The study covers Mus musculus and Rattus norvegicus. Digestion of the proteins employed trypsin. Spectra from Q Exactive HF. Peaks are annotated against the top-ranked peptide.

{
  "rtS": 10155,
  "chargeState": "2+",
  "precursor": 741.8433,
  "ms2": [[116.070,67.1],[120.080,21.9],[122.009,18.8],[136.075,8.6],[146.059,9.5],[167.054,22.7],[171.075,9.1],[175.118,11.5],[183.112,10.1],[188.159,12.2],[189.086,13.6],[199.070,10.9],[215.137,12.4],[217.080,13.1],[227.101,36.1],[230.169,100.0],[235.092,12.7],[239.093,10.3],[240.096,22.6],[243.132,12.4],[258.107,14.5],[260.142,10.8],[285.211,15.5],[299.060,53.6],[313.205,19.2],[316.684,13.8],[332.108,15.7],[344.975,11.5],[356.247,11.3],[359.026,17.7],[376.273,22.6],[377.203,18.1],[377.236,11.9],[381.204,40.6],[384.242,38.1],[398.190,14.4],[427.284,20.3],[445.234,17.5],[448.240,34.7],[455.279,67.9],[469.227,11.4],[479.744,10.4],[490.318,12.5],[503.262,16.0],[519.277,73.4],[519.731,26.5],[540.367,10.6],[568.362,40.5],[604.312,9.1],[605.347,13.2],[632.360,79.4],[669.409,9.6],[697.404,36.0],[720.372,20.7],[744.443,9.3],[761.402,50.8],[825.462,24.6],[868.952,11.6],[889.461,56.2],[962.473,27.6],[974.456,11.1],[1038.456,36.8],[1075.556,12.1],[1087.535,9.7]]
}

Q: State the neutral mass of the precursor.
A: The value is 1481.672 Da, the product of (m/z − 1.00728) and 2.

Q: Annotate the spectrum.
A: y1 116.070, b1 377.203, b2 448.240, b3 519.277, b4 632.360, b5 761.402, b6 889.461, b7 1038.456, y2-H2O 227.101, b2-CH4SO 384.242, b3-CH4SO 455.279, b4-CH4SO 568.362, b5-CH4SO 697.404, b6-CH4SO 825.462, b7-CH4SO 974.456, b8-CH4SO 1087.535, tag ion 230.169

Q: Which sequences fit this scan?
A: [TMT6plex]-M[Oxidation]AALEQC[Methylthio]LSEP
Confidence: 99%
Other possibilities: -